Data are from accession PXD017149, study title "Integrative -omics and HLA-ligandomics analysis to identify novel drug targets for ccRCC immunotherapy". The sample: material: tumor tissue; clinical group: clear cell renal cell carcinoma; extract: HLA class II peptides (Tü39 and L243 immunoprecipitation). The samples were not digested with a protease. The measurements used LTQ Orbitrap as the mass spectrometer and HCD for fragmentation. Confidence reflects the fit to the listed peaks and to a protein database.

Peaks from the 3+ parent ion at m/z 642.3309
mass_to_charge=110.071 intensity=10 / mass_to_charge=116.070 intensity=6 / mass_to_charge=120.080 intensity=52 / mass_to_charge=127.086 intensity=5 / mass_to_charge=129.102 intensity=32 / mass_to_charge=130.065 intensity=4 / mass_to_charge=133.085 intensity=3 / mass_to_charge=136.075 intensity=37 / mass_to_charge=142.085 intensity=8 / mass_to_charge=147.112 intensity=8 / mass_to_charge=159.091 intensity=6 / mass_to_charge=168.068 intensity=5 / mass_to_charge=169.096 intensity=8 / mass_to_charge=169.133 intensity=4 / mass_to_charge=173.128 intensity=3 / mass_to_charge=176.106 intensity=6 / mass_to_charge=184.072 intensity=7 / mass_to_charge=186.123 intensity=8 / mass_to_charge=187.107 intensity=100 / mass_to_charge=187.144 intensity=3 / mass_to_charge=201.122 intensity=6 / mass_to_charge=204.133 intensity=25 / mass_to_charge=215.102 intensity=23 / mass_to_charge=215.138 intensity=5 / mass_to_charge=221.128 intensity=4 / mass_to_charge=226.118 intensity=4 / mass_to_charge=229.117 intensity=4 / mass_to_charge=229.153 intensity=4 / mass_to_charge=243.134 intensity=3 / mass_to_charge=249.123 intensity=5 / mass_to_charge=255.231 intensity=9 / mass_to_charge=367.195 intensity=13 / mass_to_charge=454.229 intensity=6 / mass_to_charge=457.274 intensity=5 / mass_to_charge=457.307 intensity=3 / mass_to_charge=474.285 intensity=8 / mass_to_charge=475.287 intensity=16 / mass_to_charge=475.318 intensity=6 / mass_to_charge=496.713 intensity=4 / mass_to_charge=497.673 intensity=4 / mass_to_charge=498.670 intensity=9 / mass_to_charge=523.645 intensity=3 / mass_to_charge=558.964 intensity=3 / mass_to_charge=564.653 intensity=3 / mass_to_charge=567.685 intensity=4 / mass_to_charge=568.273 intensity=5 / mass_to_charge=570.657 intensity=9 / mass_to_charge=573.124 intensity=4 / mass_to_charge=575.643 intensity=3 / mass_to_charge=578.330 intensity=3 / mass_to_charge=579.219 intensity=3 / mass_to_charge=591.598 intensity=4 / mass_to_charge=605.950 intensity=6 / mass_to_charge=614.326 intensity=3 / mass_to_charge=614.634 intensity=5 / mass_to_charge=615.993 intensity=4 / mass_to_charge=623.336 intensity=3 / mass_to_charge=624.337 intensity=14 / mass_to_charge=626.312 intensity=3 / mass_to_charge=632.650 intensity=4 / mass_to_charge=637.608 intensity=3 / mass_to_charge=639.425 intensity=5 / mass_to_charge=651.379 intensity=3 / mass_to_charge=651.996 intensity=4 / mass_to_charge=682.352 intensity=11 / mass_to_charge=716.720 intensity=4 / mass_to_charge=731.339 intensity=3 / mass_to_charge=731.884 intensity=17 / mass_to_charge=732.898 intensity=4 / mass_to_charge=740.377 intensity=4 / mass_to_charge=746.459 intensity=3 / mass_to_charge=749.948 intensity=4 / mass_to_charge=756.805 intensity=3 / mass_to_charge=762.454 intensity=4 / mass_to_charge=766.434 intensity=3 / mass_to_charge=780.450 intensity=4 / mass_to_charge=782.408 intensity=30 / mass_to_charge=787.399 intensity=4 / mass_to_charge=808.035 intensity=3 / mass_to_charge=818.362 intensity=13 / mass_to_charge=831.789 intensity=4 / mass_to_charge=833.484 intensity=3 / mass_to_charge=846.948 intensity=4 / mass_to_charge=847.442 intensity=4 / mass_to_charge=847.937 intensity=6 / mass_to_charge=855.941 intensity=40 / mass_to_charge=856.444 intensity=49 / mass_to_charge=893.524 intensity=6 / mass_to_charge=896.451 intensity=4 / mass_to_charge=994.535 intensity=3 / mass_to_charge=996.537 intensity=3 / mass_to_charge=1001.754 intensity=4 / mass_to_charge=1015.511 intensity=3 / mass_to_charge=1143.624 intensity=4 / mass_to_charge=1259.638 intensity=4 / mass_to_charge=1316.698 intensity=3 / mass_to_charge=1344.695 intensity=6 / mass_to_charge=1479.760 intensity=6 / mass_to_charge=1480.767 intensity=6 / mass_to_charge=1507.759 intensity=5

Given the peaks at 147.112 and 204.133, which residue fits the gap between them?
Delta = 57.021; match: glycine (G) (residue mass 57.021).

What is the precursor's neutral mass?
First m/z − 1.00728, then × 3: 1923.971 Da.

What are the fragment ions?
147.11 [y1] | 204.13 [y2] | 367.20 [y3] | 454.23 [y4] | 568.27 [y5] | 731.34 [y6] | 818.36 [y7] | 682.35 [y11^2+] | 731.88 [y12^2+] | 782.41 [y13^2+] | 855.94 [y14^2+] | 215.10 [b2] | 994.54 [b8] | 129.10 [y1-H2O] | 186.12 [y2-H2O] | 187.11 [a2] | 173.13 [internal TV-CO] | 201.12 [internal TV] | 221.13 [internal FT-CO] | 249.12 [internal FT] | 120.08 [imm(F)] | 136.08 [imm(Y)] | 856.44 [y14^2+ M+1]

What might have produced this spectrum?
DVFTVIRYISYNSYGK
Match confidence: confident, 99%
Next best: none

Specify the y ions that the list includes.
y1, y2, y3, y4, y5, y6, y7, y11, y12, y13 and y14.

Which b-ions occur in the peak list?
b2 and b8.

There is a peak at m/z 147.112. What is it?
m/z 147.112 = y1; the last residue (K), charge 1+.

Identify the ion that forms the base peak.
m/z: 187.107 | Ion: a2 | Description: the first 2 residues (DV), charge 1+, minus CO